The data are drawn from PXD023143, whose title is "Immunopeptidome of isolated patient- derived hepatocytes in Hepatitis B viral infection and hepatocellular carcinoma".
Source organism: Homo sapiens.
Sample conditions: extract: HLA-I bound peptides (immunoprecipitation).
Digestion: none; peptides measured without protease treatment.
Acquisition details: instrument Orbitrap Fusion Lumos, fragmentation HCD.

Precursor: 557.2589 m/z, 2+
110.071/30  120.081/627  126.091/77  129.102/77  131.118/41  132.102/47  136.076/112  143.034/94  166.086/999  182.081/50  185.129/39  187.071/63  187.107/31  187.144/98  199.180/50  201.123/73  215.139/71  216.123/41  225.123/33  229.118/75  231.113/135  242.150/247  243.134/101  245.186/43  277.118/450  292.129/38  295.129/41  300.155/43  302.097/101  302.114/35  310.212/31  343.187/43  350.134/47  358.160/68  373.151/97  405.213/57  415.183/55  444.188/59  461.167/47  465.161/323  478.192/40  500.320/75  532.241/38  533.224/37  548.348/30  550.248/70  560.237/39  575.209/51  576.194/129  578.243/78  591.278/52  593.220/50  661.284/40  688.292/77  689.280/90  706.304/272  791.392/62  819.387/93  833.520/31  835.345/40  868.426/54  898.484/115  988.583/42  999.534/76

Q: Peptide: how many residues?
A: It contains 9 residues.

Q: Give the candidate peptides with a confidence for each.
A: IQYGEDLEF
How sure: 98%
Also possible: none found

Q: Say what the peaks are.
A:
imm. F: 120.08
imm. Y: 136.08
y1: 166.09
int. GE: 187.07
int. DL-CO: 201.12
int. LE-CO: 215.14
b2-NH3: 225.12
int. DL: 229.12
b2: 242.15
int. LE: 243.13
y2-H2O: 277.12
int. QY: 292.13
y2: 295.13
int. GED: 302.10
int. YGE: 350.13
int. EDL: 358.16
b3: 405.21
int. GEDL: 415.18
int. YGED: 465.16
int. QYGE: 478.19
b5: 591.28
b6-H2O: 688.29
b6-NH3: 689.28
b6: 706.30
a7: 791.39
b7: 819.39